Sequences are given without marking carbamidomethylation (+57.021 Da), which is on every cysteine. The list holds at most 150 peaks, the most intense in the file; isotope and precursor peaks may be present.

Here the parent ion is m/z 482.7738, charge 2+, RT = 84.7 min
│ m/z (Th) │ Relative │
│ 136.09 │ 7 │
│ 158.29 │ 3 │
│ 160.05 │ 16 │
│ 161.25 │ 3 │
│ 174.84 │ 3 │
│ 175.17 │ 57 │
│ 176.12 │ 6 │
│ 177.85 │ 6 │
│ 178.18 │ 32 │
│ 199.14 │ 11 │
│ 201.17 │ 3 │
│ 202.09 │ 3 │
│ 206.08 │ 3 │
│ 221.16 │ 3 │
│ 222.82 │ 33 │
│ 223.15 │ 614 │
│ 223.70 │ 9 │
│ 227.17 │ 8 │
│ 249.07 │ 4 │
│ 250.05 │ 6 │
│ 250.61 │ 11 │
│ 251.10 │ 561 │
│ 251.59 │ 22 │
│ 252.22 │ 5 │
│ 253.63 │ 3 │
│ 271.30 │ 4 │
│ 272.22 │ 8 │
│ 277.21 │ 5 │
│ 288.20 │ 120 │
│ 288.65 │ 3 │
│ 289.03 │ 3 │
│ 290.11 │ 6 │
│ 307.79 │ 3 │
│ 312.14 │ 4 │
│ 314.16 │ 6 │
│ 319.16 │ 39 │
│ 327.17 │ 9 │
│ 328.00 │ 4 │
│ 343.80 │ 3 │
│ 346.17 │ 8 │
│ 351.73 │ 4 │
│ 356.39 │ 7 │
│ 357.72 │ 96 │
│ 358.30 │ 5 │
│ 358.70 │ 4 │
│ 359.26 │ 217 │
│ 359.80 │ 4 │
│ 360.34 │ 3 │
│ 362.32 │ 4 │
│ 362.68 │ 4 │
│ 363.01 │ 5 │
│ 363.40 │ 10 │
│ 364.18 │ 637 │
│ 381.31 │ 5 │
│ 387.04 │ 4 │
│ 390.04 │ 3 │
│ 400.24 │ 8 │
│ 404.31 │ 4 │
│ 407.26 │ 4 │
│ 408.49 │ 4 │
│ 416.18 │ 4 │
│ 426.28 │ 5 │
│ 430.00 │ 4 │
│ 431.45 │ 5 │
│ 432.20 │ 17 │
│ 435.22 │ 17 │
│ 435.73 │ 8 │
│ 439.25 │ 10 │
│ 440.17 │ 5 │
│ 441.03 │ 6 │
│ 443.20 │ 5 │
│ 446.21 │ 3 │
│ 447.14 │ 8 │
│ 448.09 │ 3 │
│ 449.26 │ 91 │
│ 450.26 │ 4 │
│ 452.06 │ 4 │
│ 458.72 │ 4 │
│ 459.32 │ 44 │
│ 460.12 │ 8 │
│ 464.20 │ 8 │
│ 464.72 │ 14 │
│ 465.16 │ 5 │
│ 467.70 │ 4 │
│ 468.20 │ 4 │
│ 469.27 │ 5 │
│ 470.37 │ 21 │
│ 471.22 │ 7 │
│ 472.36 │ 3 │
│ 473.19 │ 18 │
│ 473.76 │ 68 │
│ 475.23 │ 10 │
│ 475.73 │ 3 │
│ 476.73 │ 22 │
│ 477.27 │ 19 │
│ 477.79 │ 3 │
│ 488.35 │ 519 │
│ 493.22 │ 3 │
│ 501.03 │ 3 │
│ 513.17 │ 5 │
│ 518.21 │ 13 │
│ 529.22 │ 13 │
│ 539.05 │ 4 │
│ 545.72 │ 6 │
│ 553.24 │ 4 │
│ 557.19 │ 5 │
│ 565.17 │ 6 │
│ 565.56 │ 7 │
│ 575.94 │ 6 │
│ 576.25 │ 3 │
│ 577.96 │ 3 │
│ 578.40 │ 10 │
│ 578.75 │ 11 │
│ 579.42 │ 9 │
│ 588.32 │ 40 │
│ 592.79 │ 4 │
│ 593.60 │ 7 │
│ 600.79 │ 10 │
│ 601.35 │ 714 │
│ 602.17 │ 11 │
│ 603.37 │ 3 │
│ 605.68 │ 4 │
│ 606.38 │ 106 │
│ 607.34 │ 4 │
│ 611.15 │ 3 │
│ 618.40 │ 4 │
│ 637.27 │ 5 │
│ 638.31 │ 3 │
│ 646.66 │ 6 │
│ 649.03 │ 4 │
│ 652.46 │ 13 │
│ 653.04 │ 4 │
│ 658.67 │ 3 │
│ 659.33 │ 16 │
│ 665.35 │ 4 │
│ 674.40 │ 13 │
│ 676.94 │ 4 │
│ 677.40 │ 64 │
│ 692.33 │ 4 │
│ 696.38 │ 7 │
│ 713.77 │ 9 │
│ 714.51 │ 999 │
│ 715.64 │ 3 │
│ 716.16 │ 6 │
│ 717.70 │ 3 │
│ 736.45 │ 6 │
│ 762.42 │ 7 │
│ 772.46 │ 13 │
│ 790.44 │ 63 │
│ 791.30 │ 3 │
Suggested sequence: SYLLEALR [99%]
Molecular formula: C44H73N11O13; Calculated mass: 963.5389 Da; Precursor error: -6.1 ppm; Intensity explained: 85%; Cleavages seen: 6 of 7; Source protein: 26S proteasome regulatory subunit RPN2 C-terminal domain-containing protein (AB1Y20_019480, A0AB34JV60); Organism: Prymnesium parvum; Measured neutral mass: 963.533 Da
Fragment annotation:
175.17  y1
223.15  a2
251.10  b2
288.20  y2
357.72  y6^2+
359.26  y3
364.18  b3
449.26  a4
459.32  b4-H2O
470.37  y4-H2O
471.22  y4-H2O isotope
473.76  precursor-H2O^2+
488.35  y4
588.32  b5-H2O
601.35  y5
602.17  y5 isotope
606.38  b5
607.34  b5 isotope
677.40  b6
714.51  y6
715.64  y6 isotope
790.44  b7
791.30  b7 isotope

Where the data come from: Sampled organism(s): Prymnesium parvum. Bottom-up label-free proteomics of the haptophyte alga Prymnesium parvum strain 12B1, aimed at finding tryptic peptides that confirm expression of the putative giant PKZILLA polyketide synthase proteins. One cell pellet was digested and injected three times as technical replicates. Sample conditions: strain: 12B1; material: lyophilized cell pellet; extract: tryptic peptides (urea/SDS lysate). The protein sample was treated with trypsin for digestion. The spectra come from Orbitrap Fusion, and fragmentation was by CID. Expect fragment mass errors of up to 0.5 m/z.